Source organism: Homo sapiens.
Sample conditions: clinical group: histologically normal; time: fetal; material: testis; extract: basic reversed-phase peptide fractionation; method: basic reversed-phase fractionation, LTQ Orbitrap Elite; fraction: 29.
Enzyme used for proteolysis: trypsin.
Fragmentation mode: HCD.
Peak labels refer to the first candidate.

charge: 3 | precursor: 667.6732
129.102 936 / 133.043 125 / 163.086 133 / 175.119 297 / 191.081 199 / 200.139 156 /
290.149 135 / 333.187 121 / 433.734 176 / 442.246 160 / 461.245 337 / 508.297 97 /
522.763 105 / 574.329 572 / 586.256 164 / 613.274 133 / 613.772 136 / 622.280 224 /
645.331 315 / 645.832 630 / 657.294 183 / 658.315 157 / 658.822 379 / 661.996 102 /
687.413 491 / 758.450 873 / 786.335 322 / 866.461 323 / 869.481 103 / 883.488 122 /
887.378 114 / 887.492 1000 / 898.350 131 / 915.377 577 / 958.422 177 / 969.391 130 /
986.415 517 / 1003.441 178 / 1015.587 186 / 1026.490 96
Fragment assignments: y(1)+ 175.119 | y(3)+ 333.187 | y(4)+ 461.245 | y(5)+ 574.329 | y(6)+ 687.413 | y(7)+ 758.450 | y(8)+ 887.492 | y(9)+ 1015.587 | y(9)++ 508.297 | b(4)+ 586.256 | b(5)+ 657.294 | b(6)+ 786.335 | b(7)+ 915.377 | b(8)+ 986.415 | b(10)++ 622.280 | y(8)-H2O+ 869.481 | b(7)-NH3+ 898.350 | b(8)-NH3+ 969.391 | b(10)-H2O++ 613.274 | b(10)-NH3++ 613.772 | a(7)+ 887.378 | a(8)+ 958.422 | parent-NH3+++ 661.996 | int AK 200.139
Likeliest peptide: (+43.01)-ERQEAEEAKEALLQASR
How sure: almost certain, 99%
Elemental formula: C81H137N27O32; Precursor error: +2.7 ppm; Share of listed intensity explained: 63%; Protein match: Moesin (MSN, P26038); Location: 392-408; Measured neutral mass: 1999.998 Da; Order taken from the database: E1-E4, A15-S16